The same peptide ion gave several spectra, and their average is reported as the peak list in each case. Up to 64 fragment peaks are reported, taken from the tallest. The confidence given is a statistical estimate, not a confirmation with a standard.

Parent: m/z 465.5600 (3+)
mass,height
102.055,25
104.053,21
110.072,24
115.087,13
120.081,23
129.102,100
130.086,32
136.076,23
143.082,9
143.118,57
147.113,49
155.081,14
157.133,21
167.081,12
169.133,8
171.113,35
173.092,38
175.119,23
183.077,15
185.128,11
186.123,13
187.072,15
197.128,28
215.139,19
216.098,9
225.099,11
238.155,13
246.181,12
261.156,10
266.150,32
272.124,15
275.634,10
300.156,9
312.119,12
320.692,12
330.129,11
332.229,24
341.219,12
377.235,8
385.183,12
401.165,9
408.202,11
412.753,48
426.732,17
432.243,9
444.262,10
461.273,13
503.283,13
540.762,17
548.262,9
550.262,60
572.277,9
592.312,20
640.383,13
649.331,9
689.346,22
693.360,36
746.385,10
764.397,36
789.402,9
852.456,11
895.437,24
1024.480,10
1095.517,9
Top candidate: VAEAEMATMEKKG, probability 0.99
Modifications: none | Elemental formula: C57H99N15O21S2 | Intensity explained: 31% | Source protein: Leucine--tRNA ligase (leuS, P07813) | Protein's organism: Escherichia coli | Order not fixed by the main ion series: V1-A2, K11-G13
Fragment matches: 143.118 a2, 764.397 y7, 693.360 y6, 171.113 b2, 102.055 imm. E, 332.229 y3, 895.437 y8, 104.053 imm. M, 592.312 y5, 272.124 int. AEA, 186.123 y2-18, 461.273 y4, 312.119 int. EAE-18, 330.129 int. EAE, 746.385 y7-18, 1024.480 y9, 1095.517 y10, 300.156 b3, 548.262 y10^2, 401.165 int. AEAE

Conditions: Sample source (organism): Escherichia coli. Fragmentation was done with HCD.